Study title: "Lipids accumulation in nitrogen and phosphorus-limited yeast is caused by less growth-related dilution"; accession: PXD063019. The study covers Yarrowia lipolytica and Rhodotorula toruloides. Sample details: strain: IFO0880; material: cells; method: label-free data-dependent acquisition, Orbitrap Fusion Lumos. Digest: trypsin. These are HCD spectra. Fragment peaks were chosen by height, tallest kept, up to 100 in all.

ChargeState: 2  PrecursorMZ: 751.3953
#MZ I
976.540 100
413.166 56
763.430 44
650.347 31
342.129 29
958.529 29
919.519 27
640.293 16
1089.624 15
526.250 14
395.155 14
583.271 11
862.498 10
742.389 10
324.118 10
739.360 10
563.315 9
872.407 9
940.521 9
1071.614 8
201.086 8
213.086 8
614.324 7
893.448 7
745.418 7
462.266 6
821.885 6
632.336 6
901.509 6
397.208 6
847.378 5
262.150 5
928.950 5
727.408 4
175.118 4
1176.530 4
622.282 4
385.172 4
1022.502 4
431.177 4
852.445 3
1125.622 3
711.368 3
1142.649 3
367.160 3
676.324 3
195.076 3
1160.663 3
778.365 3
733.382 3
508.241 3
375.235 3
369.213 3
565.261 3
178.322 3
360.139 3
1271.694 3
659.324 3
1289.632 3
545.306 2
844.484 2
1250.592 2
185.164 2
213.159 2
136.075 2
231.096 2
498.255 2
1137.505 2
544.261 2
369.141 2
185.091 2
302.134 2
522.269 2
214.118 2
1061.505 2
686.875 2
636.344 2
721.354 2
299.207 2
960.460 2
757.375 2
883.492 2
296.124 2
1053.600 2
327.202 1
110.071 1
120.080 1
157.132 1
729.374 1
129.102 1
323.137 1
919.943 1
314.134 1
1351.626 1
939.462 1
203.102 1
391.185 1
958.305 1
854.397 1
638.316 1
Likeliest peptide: ETE[-18.0106]ALGGVLSTSLSR (toss-up) or ET[-18.0106]EALGGVLSTSLSR (long shot)
Too few site-determining ions to place the modification firmly.
Measured neutral mass: 1500.776 Da
Annotation under the best match: 976.540 (y10) | 413.166 (b4) | 763.430 (y7) | 650.347 (y6) | 342.129 (b3) | 958.529 (y10-18) | 919.519 (y9) | 640.293 (b7) | 1089.624 (y11) | 526.250 (b5) | 395.155 (b4-18) | 583.271 (b6) | 862.498 (y8) | 742.389 (prec-18^2) | 324.118 (b3-18) | 739.360 (b8) | 563.315 (y5) | 1071.614 (y11-18) | 213.086 (b2-18) | 745.418 (y7-18) | 462.266 (y4) | 632.336 (y6-18) | 901.509 (y9-18) | 397.208 (TE[-18.0106]AL internal) | 262.150 (y2) | 175.118 (y1) | 622.282 (b7-18) | 385.172 (a4) | 852.445 (b9) | 711.368 (a8) | 1142.649 (y12-18) | 1160.663 (y12) | 508.241 (b5-18) | 375.235 (y3) | 565.261 (b6-18) | 1271.694 (y13) | 545.306 (y5-18) | 844.484 (y8-18) | 185.164 (VL-28 internal) | 213.159 (VL internal) | 231.096 (b2) | 498.255 (a5) | 214.118 (GGV internal) | 686.875 (y14^2) | 636.344 (y13^2) | 721.354 (b8-18) | 327.202 (LGGV internal) | 314.134 (a3) | 203.102 (a2)